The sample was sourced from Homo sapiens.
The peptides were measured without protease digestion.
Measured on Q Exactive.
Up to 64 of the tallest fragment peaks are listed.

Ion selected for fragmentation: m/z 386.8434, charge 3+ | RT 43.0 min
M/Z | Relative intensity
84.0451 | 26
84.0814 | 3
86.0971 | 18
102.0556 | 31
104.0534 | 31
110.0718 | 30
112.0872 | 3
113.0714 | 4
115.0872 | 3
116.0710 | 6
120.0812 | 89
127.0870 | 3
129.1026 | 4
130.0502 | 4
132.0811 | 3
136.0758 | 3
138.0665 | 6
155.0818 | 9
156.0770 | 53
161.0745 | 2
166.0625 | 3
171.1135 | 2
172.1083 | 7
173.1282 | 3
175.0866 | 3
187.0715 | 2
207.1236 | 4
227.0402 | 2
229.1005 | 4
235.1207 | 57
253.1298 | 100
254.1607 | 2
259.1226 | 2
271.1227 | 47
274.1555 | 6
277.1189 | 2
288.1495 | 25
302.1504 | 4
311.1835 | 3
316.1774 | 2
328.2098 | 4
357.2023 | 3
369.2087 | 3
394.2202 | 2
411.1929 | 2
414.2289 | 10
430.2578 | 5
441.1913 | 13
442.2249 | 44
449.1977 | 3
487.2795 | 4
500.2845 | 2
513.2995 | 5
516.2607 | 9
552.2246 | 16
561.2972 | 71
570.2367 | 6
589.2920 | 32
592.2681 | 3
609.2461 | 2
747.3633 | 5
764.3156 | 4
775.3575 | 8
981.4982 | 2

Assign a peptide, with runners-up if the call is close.
MRPGFEGMPH
Estimated confidence: high, 99%

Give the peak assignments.
156.0770 y1, 253.1298 y2, 441.1913 y4, 570.2367 y5, 288.1495 b2, 442.2249 b4, 589.2920 b5, 775.3575 b7, 138.0665 y1-H2O, 235.1207 y2-H2O, 552.2246 y5-H2O, 271.1227 b2-NH3, 414.2289 a4, 561.2972 a5, 747.3633 a7, 127.0870 internal-PG-CO, 155.0818 internal-PG, 187.0715 internal-EG, 229.1005 internal-MP, 254.1607 internal-RP, 277.1189 internal-FE, 302.1504 internal-PGF, 311.1835 internal-RPG, 84.0451 Imm-E-H2O, 102.0556 Imm-E, 104.0534 Imm-M, 110.0718 Imm-H, 112.0872 Imm-R-NH3, 120.0812 Imm-F

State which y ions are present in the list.
y1, y2, y4 and y5.

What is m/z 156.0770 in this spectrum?
The peak at m/z 156.0770 is assigned to y1, which represents the last residue (H), charge 1+.

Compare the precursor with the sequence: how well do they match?
Calc. m/z 386.8443, error -2.3 ppm.

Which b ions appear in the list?
b2, b4, b5 and b7.